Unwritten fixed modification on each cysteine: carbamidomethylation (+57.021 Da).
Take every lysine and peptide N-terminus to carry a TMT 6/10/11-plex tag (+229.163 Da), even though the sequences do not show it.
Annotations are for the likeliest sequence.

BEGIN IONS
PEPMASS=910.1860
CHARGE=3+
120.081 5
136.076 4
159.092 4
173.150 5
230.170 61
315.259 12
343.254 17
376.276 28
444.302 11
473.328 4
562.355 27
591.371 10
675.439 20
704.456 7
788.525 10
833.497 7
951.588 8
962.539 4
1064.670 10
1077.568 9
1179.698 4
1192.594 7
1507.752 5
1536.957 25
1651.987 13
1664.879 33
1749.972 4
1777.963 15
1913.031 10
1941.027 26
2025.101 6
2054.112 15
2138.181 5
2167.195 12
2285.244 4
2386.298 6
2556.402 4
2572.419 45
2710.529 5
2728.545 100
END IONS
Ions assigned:
immonium F: 120.081
immonium Y: 136.076
immonium W: 159.092
intact tag: 230.170
a1: 315.259
b1: 343.254
y1: 376.276
b2: 444.302
y2: 562.355
b3: 591.371
y3: 675.439
b4: 704.456
y4: 788.525
b5: 833.497
y5: 951.588
b6: 962.539
y6: 1064.670
b7: 1077.568
y7: 1179.698
b8: 1192.594
y8: 1536.957
y9: 1651.987
b10: 1664.879
y10-NH3: 1749.972
b11: 1777.963
a12: 1913.031
b12: 1941.027
y12: 2025.101
b13: 2054.112
y13: 2138.181
b14: 2167.195
y14: 2285.244
y15: 2386.298
precursor: 2728.545
Best hit: LTFLEEDDKDLYILWK
Confidence in the match: secure, 99%
Modifications: only the fixed ones | Elemental formula: C121[13C]12H205N22[15N]3O35 | Monoisotopic mass: 2727.5344 Da | Explained intensity: 89% | Bonds covered: 15 of 15 | Organism: Homo sapiens | Order taken from the database: none

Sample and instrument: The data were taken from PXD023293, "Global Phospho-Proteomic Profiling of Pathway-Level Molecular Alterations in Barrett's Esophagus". Sample organism: Homo sapiens. Experimental condition: material: esophageal biopsy; multiplexed: Barrett's esophagus, paired adjacent normal and non-Barrett's control biopsies. Proteins were cut into peptides with trypsin. Instrument = Q Exactive HF-X. Where isotope peaks gave a fragment's charge, it was converted to its singly charged m/z.